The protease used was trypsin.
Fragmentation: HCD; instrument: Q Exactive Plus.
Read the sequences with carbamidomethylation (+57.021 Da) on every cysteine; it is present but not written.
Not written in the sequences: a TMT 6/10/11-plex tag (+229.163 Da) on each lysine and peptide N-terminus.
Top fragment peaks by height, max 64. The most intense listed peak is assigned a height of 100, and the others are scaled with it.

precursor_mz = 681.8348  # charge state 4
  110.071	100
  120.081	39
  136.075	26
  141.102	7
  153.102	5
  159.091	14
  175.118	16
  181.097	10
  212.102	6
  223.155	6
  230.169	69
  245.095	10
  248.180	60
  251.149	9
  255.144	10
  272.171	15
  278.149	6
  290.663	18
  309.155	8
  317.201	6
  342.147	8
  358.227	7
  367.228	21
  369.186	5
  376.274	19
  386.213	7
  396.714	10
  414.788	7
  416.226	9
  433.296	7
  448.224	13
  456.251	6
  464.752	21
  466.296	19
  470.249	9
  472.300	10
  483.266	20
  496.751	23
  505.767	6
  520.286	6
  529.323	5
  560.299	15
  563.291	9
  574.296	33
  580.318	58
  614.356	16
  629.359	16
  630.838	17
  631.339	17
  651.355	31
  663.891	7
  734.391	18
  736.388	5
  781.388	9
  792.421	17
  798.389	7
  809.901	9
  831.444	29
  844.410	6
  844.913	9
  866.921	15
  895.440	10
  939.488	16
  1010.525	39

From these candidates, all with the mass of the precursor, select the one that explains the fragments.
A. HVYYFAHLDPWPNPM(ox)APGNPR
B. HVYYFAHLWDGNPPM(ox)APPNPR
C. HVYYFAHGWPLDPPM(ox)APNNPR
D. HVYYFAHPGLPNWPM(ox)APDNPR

Selected: B, HVYYFAHLWDGNPPM(ox)APPNPR. Matched b and y ions: 14 for A, 25 for B, 13 for C and 13 for D.

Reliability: 99%
Annotated peaks:
ion	m/z
immonium H	110.071
intact tag	230.169
y5	580.318
b6	1010.525
immonium F	120.081
b7++	574.296
y6	651.355
y8-CH4SO	831.444
immonium Y	136.075
y9++	496.751
y9-CH4SO++	464.752
b1	367.228
y4	483.266
b2	466.296
y7-CH4SO	734.391
y5++	290.663
b8++ 13C	631.339
b8++	630.838
b4	792.421
b5	939.488
y1	175.118
b3	629.359
y2	272.171
b12++	866.921
immonium W	159.091
y8++	448.224
y2-NH3	255.144
b4++	396.714
internal PM(ox)	245.095
y8	895.440
b11++	809.901
y5-NH3	563.291
y8-CH4SO++	416.226
b10++	781.388
internal HL	251.149
b5++	470.249
internal NPP	309.155
internal PPM(ox)	342.147
y3	386.213
y7	798.389
internal NP	212.102
internal HL-CO	223.155
b6++	505.767
y3-NH3	369.186